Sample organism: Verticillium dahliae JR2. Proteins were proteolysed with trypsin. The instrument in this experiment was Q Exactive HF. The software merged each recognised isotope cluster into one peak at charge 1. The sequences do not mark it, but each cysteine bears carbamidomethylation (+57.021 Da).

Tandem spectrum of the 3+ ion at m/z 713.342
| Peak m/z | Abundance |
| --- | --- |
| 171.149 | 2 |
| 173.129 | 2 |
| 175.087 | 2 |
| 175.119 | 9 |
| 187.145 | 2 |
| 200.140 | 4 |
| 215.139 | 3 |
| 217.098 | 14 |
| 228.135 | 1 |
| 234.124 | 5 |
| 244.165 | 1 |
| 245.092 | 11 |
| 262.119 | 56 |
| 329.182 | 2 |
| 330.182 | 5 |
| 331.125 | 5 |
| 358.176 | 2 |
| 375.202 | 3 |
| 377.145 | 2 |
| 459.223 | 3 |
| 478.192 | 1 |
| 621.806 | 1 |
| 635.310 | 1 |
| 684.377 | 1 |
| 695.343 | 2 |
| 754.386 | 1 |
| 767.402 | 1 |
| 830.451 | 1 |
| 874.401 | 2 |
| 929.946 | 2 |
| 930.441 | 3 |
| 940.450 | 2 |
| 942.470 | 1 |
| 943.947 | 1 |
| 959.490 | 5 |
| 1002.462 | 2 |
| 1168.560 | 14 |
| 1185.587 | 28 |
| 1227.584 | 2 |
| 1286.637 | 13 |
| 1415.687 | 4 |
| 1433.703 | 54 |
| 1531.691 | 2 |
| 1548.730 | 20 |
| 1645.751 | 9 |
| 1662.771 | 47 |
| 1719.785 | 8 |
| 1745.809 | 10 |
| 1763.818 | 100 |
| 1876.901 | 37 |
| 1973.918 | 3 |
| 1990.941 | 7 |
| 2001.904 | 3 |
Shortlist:
* FNITNDFTPEEEEQIRR 99%
Modifications: none | Share of listed intensity explained: 90% | Bonds covered: 11 of 16 | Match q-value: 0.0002 | Species: Verticillium dahliae | Peptide ends: one end was not made by the enzyme | Residues the ladder does not order: P9-E10, E12-R16
Peak labels: 175.12: y1; 830.45: y6; 959.49: y7; 1185.59: y9; 1286.64: y10; 1433.70: y11; 1548.73: y12; 1662.77: y13; 1763.82: y14; 1876.90: y15; 1990.94: y16; 262.12: b2; 375.20: b3; 684.38: y5-17; 942.47: y7-17; 1168.56: y9-17; 635.31: y10-17^2+; 1415.69: y11-18; 1531.69: y12-17; 1645.75: y13-17; 1745.81: y14-18; 929.95: y15-18^2+; 930.44: y15-17^2+; 1973.92: y16-17; 245.09: b2-17; 358.18: b3-17; 459.22: b4-17; 234.12: a2; 187.15: int(IT-28); 200.14: int(NI-28); 215.14: int(IT); 228.14: int(NI); 329.18: int(NIT); 331.13: int(TND); 377.15: int(NDF); 478.19: int(TNDF)